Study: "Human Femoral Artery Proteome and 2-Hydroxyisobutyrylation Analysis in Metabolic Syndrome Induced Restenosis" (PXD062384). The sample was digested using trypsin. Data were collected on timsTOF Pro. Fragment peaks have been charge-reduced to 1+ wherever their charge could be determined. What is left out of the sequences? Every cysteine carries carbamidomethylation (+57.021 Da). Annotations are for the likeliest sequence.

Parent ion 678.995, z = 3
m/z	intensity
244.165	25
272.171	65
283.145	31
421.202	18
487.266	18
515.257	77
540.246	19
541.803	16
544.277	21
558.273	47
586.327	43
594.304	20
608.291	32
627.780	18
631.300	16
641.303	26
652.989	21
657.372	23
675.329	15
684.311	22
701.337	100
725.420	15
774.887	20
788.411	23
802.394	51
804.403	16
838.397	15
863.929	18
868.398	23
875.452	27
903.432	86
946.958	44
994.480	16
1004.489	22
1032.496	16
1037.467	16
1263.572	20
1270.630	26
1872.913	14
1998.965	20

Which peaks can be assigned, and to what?
701.337 (y5), 903.432 (b7), 515.257 (y4), 272.171 (y2), 802.394 (y6), 608.291 (b10-18^2+), 283.145 (a2), 788.411 (b6), 684.311 (y5-17), 1004.489 (y8), 675.329 (b5)

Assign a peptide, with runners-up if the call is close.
{"YFLNHIDQTTTWQDPR": "99%"}